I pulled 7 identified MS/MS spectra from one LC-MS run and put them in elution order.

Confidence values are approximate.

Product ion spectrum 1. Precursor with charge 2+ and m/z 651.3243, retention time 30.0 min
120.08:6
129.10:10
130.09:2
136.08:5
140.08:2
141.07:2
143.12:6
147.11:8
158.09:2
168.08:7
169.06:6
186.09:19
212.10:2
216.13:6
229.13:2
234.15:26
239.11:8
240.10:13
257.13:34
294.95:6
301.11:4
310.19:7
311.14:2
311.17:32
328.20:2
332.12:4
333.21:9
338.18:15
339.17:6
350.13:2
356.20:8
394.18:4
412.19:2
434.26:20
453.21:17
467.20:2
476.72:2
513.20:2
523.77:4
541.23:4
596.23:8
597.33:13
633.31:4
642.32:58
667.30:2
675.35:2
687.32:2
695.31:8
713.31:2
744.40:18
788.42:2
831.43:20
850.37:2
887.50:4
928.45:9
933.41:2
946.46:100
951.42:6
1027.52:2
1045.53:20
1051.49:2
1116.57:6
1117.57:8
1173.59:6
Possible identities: {"QGAVN(deam)SFYTVSK": "99%"}
Cleavages seen: 11 of 11
Residues whose order the peaks leave open: none
Assignments:
120.08:6 = imm F
129.10:10 = y1-H2O
130.09:2 = y1-NH3
136.08:5 = imm Y
140.08:2 = unknown
141.07:2 = unknown
143.12:6 = unknown
147.11:8 = y1
158.09:2 = a2
168.08:7 = b2-H2O
169.06:6 = b2-NH3
186.09:19 = b2
212.10:2 = unknown
216.13:6 = y2-H2O
229.13:2 = a3
234.15:26 = y2
239.11:8 = b3-H2O
240.10:13 = b3-NH3
257.13:34 = b3
294.95:6 = unknown
301.11:4 = unknown
310.19:7 = unknown
311.14:2 = int. FY
311.17:32 = unknown
328.20:2 = a4
332.12:4 = int. N(deam)SF-H2O
333.21:9 = y3
338.18:15 = b4-H2O
339.17:6 = b4-NH3
350.13:2 = int. N(deam)SF
356.20:8 = b4
394.18:4 = int. FYT-H2O
412.19:2 = int. FYT
434.26:20 = y4
453.21:17 = b5-H2O
467.20:2 = unknown
476.72:2 = unknown
513.20:2 = int. N(deam)SFY
523.77:4 = unknown
541.23:4 = b6-NH3
596.23:8 = unknown
597.33:13 = y5
633.31:4 = unknown
642.32:58 = p-H2O++
667.30:2 = unknown
675.35:2 = unknown
687.32:2 = b7-H2O
695.31:8 = unknown
713.31:2 = unknown
744.40:18 = y6
788.42:2 = unknown
831.43:20 = y7
850.37:2 = b8-H2O
887.50:4 = unknown
928.45:9 = y8-H2O
933.41:2 = unknown
946.46:100 = y8
951.42:6 = b9-H2O
1027.52:2 = y9-H2O
1045.53:20 = y9
1051.49:2 = unknown
1116.57:6 = y10
1117.57:8 = y10 iso1
1173.59:6 = y11

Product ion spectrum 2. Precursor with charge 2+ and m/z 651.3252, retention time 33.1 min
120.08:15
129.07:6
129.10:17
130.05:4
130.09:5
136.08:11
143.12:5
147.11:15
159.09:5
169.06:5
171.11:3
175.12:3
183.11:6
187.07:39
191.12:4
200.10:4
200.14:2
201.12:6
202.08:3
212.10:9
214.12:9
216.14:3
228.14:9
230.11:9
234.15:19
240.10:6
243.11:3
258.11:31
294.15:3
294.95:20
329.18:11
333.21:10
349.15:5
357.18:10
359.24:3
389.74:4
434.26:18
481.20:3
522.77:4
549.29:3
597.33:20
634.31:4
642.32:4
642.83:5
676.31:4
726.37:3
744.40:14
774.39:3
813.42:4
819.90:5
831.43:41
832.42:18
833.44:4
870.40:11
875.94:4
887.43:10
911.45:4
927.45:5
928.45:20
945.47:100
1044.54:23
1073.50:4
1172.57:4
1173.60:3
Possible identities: {"Q(deam)GAVNSFYTVSK": "99%"}
Cleavages seen: 10 of 11
Residues whose order the peaks leave open: Q1-G2
Assignments:
120.08:15 = imm F
129.07:6 = int. GA
129.10:17 = y1-H2O
130.05:4 = unknown
130.09:5 = y1-NH3
136.08:11 = imm Y
143.12:5 = int. AV-CO
147.11:15 = y1
159.09:5 = unknown
169.06:5 = b2-H2O
171.11:3 = int. AV
175.12:3 = unknown
183.11:6 = int. TV-H2O
187.07:39 = b2
191.12:4 = unknown
200.10:4 = unknown
200.14:2 = unknown
201.12:6 = int. TV
202.08:3 = int. NS
212.10:9 = unknown
214.12:9 = int. VN
216.14:3 = y2-H2O
228.14:9 = int. GAV
230.11:9 = a3
234.15:19 = y2
240.10:6 = b3-H2O
243.11:3 = unknown
258.11:31 = b3
294.15:3 = unknown
294.95:20 = unknown
329.18:11 = a4
333.21:10 = y3
349.15:5 = int. NSF
357.18:10 = b4
359.24:3 = unknown
389.74:4 = unknown
434.26:18 = y4
481.20:3 = unknown
522.77:4 = y9++
549.29:3 = unknown
597.33:20 = y5
634.31:4 = unknown
642.32:4 = p-H2O++
642.83:5 = unknown
676.31:4 = unknown
726.37:3 = unknown
744.40:14 = y6
774.39:3 = unknown
813.42:4 = y7-H2O
819.90:5 = unknown
831.43:41 = y7
832.42:18 = unknown
833.44:4 = unknown
870.40:11 = unknown
875.94:4 = unknown
887.43:10 = unknown
911.45:4 = unknown
927.45:5 = unknown
928.45:20 = y8-NH3
945.47:100 = y8
1044.54:23 = y9
1073.50:4 = unknown
1172.57:4 = unknown
1173.60:3 = unknown

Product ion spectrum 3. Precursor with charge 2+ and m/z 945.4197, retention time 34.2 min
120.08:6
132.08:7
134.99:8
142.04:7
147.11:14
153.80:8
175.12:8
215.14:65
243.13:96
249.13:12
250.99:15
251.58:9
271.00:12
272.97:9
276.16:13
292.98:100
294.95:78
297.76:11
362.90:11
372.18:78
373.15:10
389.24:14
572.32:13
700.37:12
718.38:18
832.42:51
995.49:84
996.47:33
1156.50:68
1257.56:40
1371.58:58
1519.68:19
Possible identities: {"LEEFNTC(cam)YN(deam)SNQLEK": "95%"}
Cleavages seen: 10 of 14
Residues whose order the peaks leave open: L1-E2, Y8-N9, S10-Q12
Assignments:
120.08:6 = imm F
132.08:7 = unknown
134.99:8 = unknown
142.04:7 = unknown
147.11:14 = y1
153.80:8 = unknown
175.12:8 = unknown
215.14:65 = a2
243.13:96 = b2
249.13:12 = unknown
250.99:15 = unknown
251.58:9 = unknown
271.00:12 = unknown
272.97:9 = unknown
276.16:13 = y2
292.98:100 = unknown
294.95:78 = unknown
297.76:11 = unknown
362.90:11 = unknown
372.18:78 = b3
373.15:10 = unknown
389.24:14 = y3
572.32:13 = unknown
700.37:12 = y6-H2O
718.38:18 = y6
832.42:51 = unknown
995.49:84 = unknown
996.47:33 = y8
1156.50:68 = y9
1257.56:40 = y10
1371.58:58 = y11
1519.68:19 = unknown

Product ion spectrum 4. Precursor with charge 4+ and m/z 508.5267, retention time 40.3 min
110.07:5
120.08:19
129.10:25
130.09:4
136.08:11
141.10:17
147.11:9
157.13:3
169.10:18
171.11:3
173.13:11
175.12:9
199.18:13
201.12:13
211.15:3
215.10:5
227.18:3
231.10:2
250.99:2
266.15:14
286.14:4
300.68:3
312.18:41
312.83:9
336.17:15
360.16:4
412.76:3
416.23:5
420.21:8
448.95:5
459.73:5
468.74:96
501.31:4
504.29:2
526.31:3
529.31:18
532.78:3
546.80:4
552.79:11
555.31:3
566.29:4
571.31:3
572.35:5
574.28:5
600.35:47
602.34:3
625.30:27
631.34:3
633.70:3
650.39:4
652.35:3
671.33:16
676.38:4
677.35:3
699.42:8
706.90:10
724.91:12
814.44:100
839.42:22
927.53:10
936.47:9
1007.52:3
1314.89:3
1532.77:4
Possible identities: {"RTSALAVDIPAPPAPFDHR": "99%"}
Cleavages seen: 13 of 18
Residues whose order the peaks leave open: R1-A4, P13-A14, F16-D17
Assignments:
110.07:5 = imm H
120.08:19 = imm F
129.10:25 = unknown
130.09:4 = unknown
136.08:11 = unknown
141.10:17 = int. PA-CO
147.11:9 = unknown
157.13:3 = unknown
169.10:18 = int. PA
171.11:3 = int. AV
173.13:11 = unknown
175.12:9 = y1
199.18:13 = unknown
201.12:13 = unknown
211.15:3 = int. IP
215.10:5 = int. VD
227.18:3 = unknown
231.10:2 = unknown
250.99:2 = unknown
266.15:14 = int. PAP
286.14:4 = int. AVD
300.68:3 = b6++
312.18:41 = y2
312.83:9 = y8+++
336.17:15 = y5++
360.16:4 = int. PFD
412.76:3 = unknown
416.23:5 = b4
420.21:8 = y7++
448.95:5 = unknown
459.73:5 = y8-H2O++
468.74:96 = y8++
501.31:4 = a5
504.29:2 = unknown
526.31:3 = unknown
529.31:18 = b5
532.78:3 = unknown
546.80:4 = unknown
552.79:11 = y10++
555.31:3 = unknown
566.29:4 = unknown
571.31:3 = unknown
572.35:5 = a6
574.28:5 = y4
600.35:47 = b6
602.34:3 = unknown
625.30:27 = int. PPAPFD
631.34:3 = unknown
633.70:3 = unknown
650.39:4 = unknown
652.35:3 = unknown
671.33:16 = y5
676.38:4 = unknown
677.35:3 = unknown
699.42:8 = b7
706.90:10 = unknown
724.91:12 = unknown
814.44:100 = b8
839.42:22 = y7
927.53:10 = b9
936.47:9 = y8
1007.52:3 = y9
1314.89:3 = unknown
1532.77:4 = unknown

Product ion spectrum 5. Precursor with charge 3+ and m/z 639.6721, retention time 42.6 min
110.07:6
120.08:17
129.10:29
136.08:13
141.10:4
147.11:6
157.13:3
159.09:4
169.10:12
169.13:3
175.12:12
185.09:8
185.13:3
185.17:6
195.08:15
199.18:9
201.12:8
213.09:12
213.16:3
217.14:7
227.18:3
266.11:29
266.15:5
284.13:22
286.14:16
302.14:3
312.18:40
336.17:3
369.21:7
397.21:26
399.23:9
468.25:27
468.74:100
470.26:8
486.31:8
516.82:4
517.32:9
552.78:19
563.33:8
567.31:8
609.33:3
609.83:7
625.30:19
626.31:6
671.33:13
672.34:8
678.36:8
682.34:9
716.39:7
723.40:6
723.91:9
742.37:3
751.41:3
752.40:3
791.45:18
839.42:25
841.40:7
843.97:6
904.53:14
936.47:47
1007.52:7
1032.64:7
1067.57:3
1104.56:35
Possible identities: {"(ac)-TSALAVDIPAPPAPFDHR": "99%"}
Cleavages seen: 11 of 17
Residues whose order the peaks leave open: T1-S2, L4-D7, P14-D16
Assignments:
110.07:6 = imm H
120.08:17 = imm F
129.10:29 = unknown
136.08:13 = unknown
141.10:4 = int. PA-CO
147.11:6 = unknown
157.13:3 = int. AL-CO
159.09:4 = unknown
169.10:12 = int. PA
169.13:3 = unknown
175.12:12 = y1
185.09:8 = unknown
185.13:3 = int. AL
185.17:6 = unknown
195.08:15 = unknown
199.18:9 = unknown
201.12:8 = unknown
213.09:12 = b2-H2O
213.16:3 = unknown
217.14:7 = unknown
227.18:3 = unknown
266.11:29 = unknown
266.15:5 = unknown
284.13:22 = b3-H2O
286.14:16 = int. AVD
302.14:3 = b3
312.18:40 = y2
336.17:3 = y5++
369.21:7 = unknown
397.21:26 = b4-H2O
399.23:9 = int. LAVD
468.25:27 = b5-H2O
468.74:100 = y8++
470.26:8 = unknown
486.31:8 = unknown
516.82:4 = unknown
517.32:9 = unknown
552.78:19 = y10++
563.33:8 = unknown
567.31:8 = b6-H2O
609.33:3 = y11++
609.83:7 = unknown
625.30:19 = int. PPAPFD
626.31:6 = unknown
671.33:13 = y5
672.34:8 = unknown
678.36:8 = unknown
682.34:9 = b7-H2O
716.39:7 = unknown
723.40:6 = unknown
723.91:9 = unknown
742.37:3 = y6
751.41:3 = unknown
752.40:3 = unknown
791.45:18 = unknown
839.42:25 = y7
841.40:7 = unknown
843.97:6 = y16++
904.53:14 = unknown
936.47:47 = y8
1007.52:7 = y9
1032.64:7 = unknown
1067.57:3 = unknown
1104.56:35 = y10

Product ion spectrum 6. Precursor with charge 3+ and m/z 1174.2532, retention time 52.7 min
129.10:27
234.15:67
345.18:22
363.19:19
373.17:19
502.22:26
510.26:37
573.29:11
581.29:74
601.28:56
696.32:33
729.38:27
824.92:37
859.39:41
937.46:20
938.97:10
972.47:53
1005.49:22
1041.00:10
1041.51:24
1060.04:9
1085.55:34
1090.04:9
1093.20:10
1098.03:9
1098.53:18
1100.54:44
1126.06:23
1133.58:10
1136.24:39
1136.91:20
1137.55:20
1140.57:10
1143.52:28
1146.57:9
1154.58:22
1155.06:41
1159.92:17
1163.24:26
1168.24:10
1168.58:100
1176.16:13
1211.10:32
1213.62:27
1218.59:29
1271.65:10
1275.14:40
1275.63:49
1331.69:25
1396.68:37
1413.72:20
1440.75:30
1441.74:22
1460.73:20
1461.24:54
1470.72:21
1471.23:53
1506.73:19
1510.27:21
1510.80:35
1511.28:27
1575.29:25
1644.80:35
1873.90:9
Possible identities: {"DKEEVKNEISVMNQLDHANLIQLYDAFESK": "99%"}
Cleavages seen: 23 of 29
Residues whose order the peaks leave open: D1-K2, N7-E8, S10-V11, N13-Q14, L15-D16, S29-K30
Assignments:
129.10:27 = y1-H2O
234.15:67 = y2
345.18:22 = a3
363.19:19 = y3
373.17:19 = b3
502.22:26 = b4
510.26:37 = y4
573.29:11 = a5
581.29:74 = y5
601.28:56 = b5
696.32:33 = y6
729.38:27 = b6
824.92:37 = y14++
859.39:41 = y7
937.46:20 = unknown
938.97:10 = y16++
972.47:53 = b8
1005.49:22 = b17++
1041.00:10 = b18++
1041.51:24 = unknown
1060.04:9 = y18++
1085.55:34 = b9
1090.04:9 = unknown
1093.20:10 = y28+++
1098.03:9 = b19++
1098.53:18 = b19++ iso1
1100.54:44 = y9
1126.06:23 = unknown
1133.58:10 = unknown
1136.24:39 = unknown
1136.91:20 = unknown
1137.55:20 = unknown
1140.57:10 = unknown
1143.52:28 = unknown
1146.57:9 = unknown
1154.58:22 = b20++
1155.06:41 = unknown
1159.92:17 = unknown
1163.24:26 = unknown
1168.24:10 = p-H2O+++
1168.58:100 = p-NH3+++
1176.16:13 = unknown
1211.10:32 = b21++
1213.62:27 = y10
1218.59:29 = y21++
1271.65:10 = b11
1275.14:40 = b22++
1275.63:49 = unknown
1331.69:25 = b23++
1396.68:37 = y24++
1413.72:20 = unknown
1440.75:30 = y12
1441.74:22 = unknown
1460.73:20 = y25++
1461.24:54 = y25++ iso1
1470.72:21 = b25++
1471.23:53 = b25++ iso1
1506.73:19 = unknown
1510.27:21 = y26++
1510.80:35 = unknown
1511.28:27 = unknown
1575.29:25 = unknown
1644.80:35 = b14
1873.90:9 = unknown

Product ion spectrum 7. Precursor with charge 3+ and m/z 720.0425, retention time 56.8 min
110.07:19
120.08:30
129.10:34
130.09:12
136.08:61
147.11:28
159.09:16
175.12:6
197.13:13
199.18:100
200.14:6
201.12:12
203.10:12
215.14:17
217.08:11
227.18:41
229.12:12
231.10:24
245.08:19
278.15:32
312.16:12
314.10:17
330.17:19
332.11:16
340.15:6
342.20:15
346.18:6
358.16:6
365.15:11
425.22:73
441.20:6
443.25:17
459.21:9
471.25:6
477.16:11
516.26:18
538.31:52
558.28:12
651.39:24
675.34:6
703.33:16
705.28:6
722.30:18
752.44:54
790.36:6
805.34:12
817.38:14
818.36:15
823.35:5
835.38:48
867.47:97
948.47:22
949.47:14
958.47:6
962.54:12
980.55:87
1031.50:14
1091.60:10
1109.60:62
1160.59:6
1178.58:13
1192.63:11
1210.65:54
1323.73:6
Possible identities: {"IIDESYNLTELDTILFMK": "99%"}
Cleavages seen: 15 of 17
Residues whose order the peaks leave open: Y6-N7
Assignments:
110.07:19 = unknown
120.08:30 = imm F
129.10:34 = y1-H2O
130.09:12 = y1-NH3
136.08:61 = imm Y
147.11:28 = y1
159.09:16 = unknown
175.12:6 = unknown
197.13:13 = int. LT-H2O
199.18:100 = a2
200.14:6 = unknown
201.12:12 = int. ID-CO
203.10:12 = int. TE-CO
215.14:17 = int. LT
217.08:11 = int. ES
227.18:41 = b2
229.12:12 = int. ID
231.10:24 = int. TE
245.08:19 = int. DE
278.15:32 = y2
312.16:12 = int. LDT-H2O
314.10:17 = int. DES-H2O
330.17:19 = int. LDT
332.11:16 = int. DES
340.15:6 = int. IDE-H2O
342.20:15 = b3
346.18:6 = unknown
358.16:6 = int. IDE
365.15:11 = int. SYN
425.22:73 = y3
441.20:6 = unknown
443.25:17 = a4
459.21:9 = int. TELD
471.25:6 = b4
477.16:11 = unknown
516.26:18 = unknown
538.31:52 = y4
558.28:12 = b5
651.39:24 = y5
675.34:6 = unknown
703.33:16 = b6-H2O
705.28:6 = unknown
722.30:18 = unknown
752.44:54 = y6
790.36:6 = unknown
805.34:12 = unknown
817.38:14 = b7-H2O
818.36:15 = b7-NH3
823.35:5 = unknown
835.38:48 = b7
867.47:97 = y7
948.47:22 = b8
949.47:14 = unknown
958.47:6 = unknown
962.54:12 = y8-H2O
980.55:87 = y8
1031.50:14 = b9-H2O
1091.60:10 = unknown
1109.60:62 = y9
1160.59:6 = unknown
1178.58:13 = unknown
1192.63:11 = y10-H2O
1210.65:54 = y10
1323.73:6 = y11

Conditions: Species: Homo sapiens. Digestion was done with trypsin. Fragmentation | HCD.